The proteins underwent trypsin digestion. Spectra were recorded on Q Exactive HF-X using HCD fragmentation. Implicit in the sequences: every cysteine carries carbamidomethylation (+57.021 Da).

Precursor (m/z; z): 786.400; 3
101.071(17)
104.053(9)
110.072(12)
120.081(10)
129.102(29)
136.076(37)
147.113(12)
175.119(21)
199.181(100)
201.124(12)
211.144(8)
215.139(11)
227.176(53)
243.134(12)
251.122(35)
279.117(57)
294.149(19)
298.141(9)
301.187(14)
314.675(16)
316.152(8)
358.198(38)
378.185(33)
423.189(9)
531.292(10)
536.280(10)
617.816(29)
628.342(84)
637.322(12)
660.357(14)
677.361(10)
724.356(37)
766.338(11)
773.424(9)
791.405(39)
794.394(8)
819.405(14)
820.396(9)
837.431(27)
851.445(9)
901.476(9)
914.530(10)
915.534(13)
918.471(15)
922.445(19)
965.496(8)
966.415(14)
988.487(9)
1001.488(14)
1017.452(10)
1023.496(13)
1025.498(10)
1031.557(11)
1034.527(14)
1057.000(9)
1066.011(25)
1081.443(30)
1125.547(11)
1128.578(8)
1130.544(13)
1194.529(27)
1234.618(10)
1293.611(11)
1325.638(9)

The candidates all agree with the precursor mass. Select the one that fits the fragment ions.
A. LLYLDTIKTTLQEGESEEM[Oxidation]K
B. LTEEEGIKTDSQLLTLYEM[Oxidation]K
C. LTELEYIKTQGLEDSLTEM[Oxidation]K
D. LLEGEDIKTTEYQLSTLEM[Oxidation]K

Answer: D
Matched b and y ions stand at 5 for A, 4 for B, 6 for C and 13 for D.

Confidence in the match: 99%
Peak identities: {"imm(Q)": 101.071, "imm(M)": 104.053, "y1-H2O": 129.102, "imm(Y)": 136.076, "y1": 147.113, "a2": 199.181, "b2": 227.176, "y2": 294.149, "y3": 423.189, "y4": 536.280, "y5": 637.322, "y6-CH4SO": 660.357, "y6": 724.356, "y13++": 794.394, "y7": 837.431, "y8": 965.496, "y17++": 1001.488, "y18-H2O++": 1057.000, "y18++": 1066.011, "y9": 1128.578}
Looks chimeric with: MFVLDEADEM[Oxidation]LSR, 2+, precursor 786.35. Ions: y1 175.119, b2 279.117, b3 378.185, y6 766.338, y8 966.415, y9 1081.443, y10 1194.529